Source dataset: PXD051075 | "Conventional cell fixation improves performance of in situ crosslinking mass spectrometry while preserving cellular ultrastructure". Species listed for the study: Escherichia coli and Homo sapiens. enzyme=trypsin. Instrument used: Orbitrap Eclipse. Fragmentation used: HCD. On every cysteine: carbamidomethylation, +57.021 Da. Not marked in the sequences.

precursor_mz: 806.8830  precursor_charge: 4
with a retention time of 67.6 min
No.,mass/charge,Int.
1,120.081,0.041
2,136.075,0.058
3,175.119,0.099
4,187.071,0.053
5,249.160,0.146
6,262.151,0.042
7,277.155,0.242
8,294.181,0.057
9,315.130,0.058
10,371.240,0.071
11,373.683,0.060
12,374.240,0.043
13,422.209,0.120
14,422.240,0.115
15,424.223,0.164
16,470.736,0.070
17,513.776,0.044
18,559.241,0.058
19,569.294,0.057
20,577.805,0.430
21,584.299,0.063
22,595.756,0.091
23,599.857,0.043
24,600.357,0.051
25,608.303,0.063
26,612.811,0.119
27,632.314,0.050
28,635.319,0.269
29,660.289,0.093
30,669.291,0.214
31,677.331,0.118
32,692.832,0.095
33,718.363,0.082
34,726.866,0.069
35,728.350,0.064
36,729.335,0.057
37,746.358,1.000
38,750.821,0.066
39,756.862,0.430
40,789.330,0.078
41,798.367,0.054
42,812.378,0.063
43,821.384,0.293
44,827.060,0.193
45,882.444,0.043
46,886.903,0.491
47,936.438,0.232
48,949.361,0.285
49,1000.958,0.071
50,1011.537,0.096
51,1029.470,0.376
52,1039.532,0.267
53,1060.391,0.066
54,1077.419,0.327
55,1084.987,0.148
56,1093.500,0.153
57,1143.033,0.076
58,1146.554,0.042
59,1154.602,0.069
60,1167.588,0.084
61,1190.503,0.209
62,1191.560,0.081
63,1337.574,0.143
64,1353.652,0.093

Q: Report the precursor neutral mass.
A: The calculation (m/z − 1.00728) × 4 returns 3223.503 Da.

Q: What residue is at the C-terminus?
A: Arginine, R.

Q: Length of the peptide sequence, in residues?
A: It contains 30 residues.

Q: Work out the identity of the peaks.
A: 175.119: y1 +R, 371.240: y3 +PV, 513.776: y10++, 1154.602: y11 +Q, 577.805: y11++, 635.319: y12++ +N[Deamidated], 692.832: y13++ +D, 728.350: y14++ +A, 756.862: y15++ +G, 821.384: y16++ +E, 886.903: y17++ +M, 936.438: y18++ +V, 1000.958: y19++ +E, 1029.470: y20++ +G, 1093.500: y21++ +Q, 729.335: y21+++, 1143.033: y22++ +V, 1191.560: y23++ +P, 827.060: y24+++ +P, 632.314: b5, 746.358: b6 +N, 373.683: b6++, 422.209: b7++ +P, 470.736: b8++ +P, 1039.532: b9 +V, 1167.588: b10 +Q, 584.299: b10++, 612.811: b11++ +G, 1353.652: b12 +E, 677.331: b12++, 726.866: b13++ +V, 569.294: y11-NH3++, 812.378: y16-H2O++, 1084.987: y21-NH3++, 718.363: a6, 1011.537: a9, 187.071: int. GE, 294.181: int. PPV, 315.130: int. QGE, 422.240: int. PPVQ, 608.303: int. PPVQGE, 136.075: imm. Y

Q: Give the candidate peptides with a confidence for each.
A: RPQYSNPPVQGEVMEGADN[Deamidated]QGAGEQGRPVR - firm, 98%